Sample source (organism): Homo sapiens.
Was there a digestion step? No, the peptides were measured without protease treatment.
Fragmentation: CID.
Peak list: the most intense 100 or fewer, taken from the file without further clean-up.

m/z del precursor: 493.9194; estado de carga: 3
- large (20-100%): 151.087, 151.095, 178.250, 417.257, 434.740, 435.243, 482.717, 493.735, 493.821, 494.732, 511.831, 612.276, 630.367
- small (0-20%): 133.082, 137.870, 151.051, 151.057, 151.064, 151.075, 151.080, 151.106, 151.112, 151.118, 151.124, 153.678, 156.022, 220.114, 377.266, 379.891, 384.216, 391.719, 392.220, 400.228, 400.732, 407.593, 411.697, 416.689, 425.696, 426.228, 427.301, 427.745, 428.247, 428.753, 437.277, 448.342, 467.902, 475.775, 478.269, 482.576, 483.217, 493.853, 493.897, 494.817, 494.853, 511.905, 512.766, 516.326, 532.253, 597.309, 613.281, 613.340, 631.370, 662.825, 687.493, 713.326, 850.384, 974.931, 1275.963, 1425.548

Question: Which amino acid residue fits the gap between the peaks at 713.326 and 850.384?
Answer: The two peaks differ by 137.058; this matches histidine (H), residue mass 137.059.

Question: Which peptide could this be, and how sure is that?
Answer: RYYETHNVKNR
Posterior probability: 99%

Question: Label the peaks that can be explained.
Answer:
* 417.257 = y3 +KNR
* 516.326 = y4 +V
* 630.367 = y5 +N
* 384.216 = y6++ +H
* 434.740 = y7++ +T
* 612.276 = b4
* 713.326 = b5 +T
* 850.384 = b6 +H
* 425.696 = b6++
* 482.717 = b7++ +N
* 532.253 = b8++ +V
* 400.228 = y3-NH3
* 613.340 = y5-NH3
* 426.228 = y7-NH3++
* 416.689 = b6-H2O++
* 435.243 = y7++ 13C
* 483.217 = b7++ 13C
* 613.281 = b4 13C
* 631.370 = y5 13C

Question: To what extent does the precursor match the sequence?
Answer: -1.0 ppm, based on a calculated m/z of 493.9199.

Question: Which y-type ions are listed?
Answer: y3, y4, y5, y6 and y7.

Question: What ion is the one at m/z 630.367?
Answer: The ion observed at m/z 630.367 is y5. It represents the last 5 residues (NVKNR), charge 1+.

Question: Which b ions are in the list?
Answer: b4, b5, b6, b7 and b8.